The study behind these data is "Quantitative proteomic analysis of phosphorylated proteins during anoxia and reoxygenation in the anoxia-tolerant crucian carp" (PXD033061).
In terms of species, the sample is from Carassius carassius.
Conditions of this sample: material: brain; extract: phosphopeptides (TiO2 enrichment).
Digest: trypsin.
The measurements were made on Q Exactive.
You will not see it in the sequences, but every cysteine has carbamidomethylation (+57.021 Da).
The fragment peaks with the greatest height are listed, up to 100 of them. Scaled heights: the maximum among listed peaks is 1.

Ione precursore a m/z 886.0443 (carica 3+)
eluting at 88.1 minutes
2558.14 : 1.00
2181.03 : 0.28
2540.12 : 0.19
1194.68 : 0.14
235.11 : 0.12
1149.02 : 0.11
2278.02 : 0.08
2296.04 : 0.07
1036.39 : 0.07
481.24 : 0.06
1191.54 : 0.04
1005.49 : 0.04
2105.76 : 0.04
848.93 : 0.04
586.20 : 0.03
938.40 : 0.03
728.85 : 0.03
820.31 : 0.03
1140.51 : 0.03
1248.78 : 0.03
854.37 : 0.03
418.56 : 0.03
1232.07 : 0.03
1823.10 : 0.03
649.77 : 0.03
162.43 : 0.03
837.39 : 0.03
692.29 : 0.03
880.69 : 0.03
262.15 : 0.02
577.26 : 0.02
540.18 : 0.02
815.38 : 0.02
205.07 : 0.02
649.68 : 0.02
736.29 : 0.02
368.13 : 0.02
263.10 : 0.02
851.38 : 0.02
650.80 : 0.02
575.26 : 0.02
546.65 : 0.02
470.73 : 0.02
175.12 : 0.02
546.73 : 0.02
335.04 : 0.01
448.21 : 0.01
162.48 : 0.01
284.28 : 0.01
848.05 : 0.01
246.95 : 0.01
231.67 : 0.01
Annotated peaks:
ion	m/z
y1	175.12
y2	262.15
y4	448.21
y5	577.26
y6	692.29
y14^2+	848.93
b2	263.10
y17-H3PO4^2+	1005.49
y19-H3PO4	2181.03
y20-H3PO4	2296.04
b20-H3PO4^2+	1149.02
a2	235.11
Rank 1: DFDGNS[Phospho]EDLKRPYFTVDEGESR
Reliability: leaning, 75%
Close rivals: DFDGNSEDLKRPYFT[Phospho]VDEGESR [doubtful, 15%]
Same sequence; the site is what is uncertain.
Neutral mass: 2655.111 Da